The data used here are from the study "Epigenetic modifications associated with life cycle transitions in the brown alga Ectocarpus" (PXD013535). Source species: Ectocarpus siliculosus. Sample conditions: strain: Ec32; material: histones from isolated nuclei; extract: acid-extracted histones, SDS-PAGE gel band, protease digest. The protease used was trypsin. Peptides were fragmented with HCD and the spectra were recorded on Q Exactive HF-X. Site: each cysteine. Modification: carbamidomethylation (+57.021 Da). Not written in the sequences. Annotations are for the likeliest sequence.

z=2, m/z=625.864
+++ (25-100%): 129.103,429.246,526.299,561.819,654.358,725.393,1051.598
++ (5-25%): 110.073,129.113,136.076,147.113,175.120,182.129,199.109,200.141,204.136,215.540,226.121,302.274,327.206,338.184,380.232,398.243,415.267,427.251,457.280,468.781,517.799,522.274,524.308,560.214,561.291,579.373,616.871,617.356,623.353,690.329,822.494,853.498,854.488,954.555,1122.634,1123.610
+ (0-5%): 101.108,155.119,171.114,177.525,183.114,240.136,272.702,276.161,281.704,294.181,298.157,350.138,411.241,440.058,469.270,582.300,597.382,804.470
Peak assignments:
147.113,y1
204.136,y2
429.246,y4
654.358,y6
725.393,y7
853.498,y8
427.251,y8^2
954.555,y9
1051.598,y10
526.299,y10^2
1122.634,y11
561.819,y11^2
200.141,b2
398.243,b4
597.382,b6
822.494,b8
524.308,b10^2
129.103,y1-18
411.241,y4-18
469.270,y9-17^2
517.799,y10-17^2
182.129,b2-18
183.114,b2-17
380.232,b4-18
579.373,b6-18
804.470,b8-18
101.108,a1
616.871,precursor-18^2
617.356,precursor-17^2
171.114,int PT-28
199.109,int PT
226.121,int PQ
327.206,int PTK
623.353,int PTKAPQ
Peptide matches:
- KAPTKAPQPQGK (confidence 99%)
Modifications: none
Elemental formula: C55H95N17O16
Calculated monoisotopic mass: 1249.7143 Da
Explained intensity: 74%
Cleavages seen: 9 of 11
Organism: Ectocarpus siliculosus
Observed mass: 1249.713 Da
Order not fixed by the main ion series: P7-Q8, P9-Q10